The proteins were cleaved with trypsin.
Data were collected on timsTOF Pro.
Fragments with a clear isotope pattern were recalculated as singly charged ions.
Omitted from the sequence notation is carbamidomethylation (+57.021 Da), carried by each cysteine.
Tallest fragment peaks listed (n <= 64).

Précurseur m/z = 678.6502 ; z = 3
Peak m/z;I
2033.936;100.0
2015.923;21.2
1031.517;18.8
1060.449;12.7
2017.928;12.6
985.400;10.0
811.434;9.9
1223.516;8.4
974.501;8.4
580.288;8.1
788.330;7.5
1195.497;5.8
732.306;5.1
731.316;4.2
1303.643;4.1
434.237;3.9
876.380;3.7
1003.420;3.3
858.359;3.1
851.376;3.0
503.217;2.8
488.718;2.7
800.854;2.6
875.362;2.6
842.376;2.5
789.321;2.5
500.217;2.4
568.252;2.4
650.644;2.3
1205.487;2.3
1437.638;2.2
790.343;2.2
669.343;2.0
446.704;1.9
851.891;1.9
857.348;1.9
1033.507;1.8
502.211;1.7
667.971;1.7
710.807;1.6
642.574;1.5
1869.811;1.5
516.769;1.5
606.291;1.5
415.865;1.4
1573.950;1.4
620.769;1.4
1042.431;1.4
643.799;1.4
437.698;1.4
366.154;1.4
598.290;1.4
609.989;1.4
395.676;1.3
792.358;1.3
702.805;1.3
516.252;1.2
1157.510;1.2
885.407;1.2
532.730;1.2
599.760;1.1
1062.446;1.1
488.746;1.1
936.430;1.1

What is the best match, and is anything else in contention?
  THSQGGYGSQGYK(hib)YTWK 90%

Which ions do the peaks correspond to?
434.237 y3; 811.434 y5; 974.501 y6; 1031.517 y7; 580.288 y8++; 1303.643 y10; 568.252 b6; 731.316 b7; 366.154 b7++; 788.330 b8; 875.362 b9; 1003.420 b10; 502.211 b10++; 1060.449 b11; 1223.516 b12; 1437.638 b13; 800.854 b14++; 851.376 b15++; 643.799 y10-NH3++; 857.348 b9-H2O; 985.400 b10-H2O; 1042.431 b11-H2O; 1205.487 b12-H2O; 710.807 b13-NH3++; 842.376 b15-H2O++; 1869.811 b16-H2O; 2033.936 p; 598.290 int. GYK(hib)Y

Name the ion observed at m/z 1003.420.
m/z 1003.420: b10, the first 10 residues (THSQGGYGSQ), charge 1+.

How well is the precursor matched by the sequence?
The calculated m/z is 678.6499, so the error is +0.4 ppm.

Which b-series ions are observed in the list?
b6, b7, b8, b9, b10, b11, b12, b13, b14 and b15.

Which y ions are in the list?
y3, y5, y6, y7, y8 and y10.